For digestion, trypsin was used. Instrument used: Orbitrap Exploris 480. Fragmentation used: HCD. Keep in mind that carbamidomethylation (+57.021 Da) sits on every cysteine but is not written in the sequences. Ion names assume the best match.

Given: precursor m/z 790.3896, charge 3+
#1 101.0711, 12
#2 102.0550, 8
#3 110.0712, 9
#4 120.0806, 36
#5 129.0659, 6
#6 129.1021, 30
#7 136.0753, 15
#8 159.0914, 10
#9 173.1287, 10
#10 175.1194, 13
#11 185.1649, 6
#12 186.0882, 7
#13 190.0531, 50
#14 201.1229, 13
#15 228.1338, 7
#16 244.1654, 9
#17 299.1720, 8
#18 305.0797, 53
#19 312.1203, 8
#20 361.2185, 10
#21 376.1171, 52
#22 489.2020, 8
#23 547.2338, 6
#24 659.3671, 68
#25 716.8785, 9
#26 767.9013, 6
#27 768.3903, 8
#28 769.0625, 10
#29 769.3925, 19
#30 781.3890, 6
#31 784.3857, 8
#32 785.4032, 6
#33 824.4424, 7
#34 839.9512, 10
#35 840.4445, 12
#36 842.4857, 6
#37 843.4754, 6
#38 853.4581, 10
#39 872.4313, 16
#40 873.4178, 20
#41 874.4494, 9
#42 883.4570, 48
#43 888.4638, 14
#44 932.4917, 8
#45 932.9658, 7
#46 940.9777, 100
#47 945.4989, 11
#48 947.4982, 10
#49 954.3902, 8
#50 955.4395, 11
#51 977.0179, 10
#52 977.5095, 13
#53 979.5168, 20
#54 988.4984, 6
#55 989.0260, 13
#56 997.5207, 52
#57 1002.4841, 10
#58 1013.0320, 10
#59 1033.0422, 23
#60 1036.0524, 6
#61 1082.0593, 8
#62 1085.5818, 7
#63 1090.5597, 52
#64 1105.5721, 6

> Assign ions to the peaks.
175.1194 -> y1 +R, 361.2185 -> y3 +SV, 659.3671 -> y11 2+, 716.8785 -> y12 2+ +D, 839.9512 -> y14 2+ +VF, 883.4570 -> y15 2+ +S, 940.9777 -> y16 2+ +D, 997.5207 -> y17 2+ +I, 1033.0422 -> y18 2+ +A, 1090.5597 -> y19 2+ +D, 190.0531 -> b1 +(+42.01)-M(+15.99), 305.0797 -> b2 +D, 376.1171 -> b3 +A, 489.2020 -> b4 +I, 874.4494 -> y15-H2O 2+, 312.1203 -> b3-CH4SO, 784.3857 -> parent-H2O 3+, 102.0550 -> E immonium, 120.0806 -> F immonium

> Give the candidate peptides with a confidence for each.
1. (+42.01)-M(+15.99)DAIDSVFDPLREFAKDSVR 0.99

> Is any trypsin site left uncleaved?
Uncut after R12 and K16; total 2.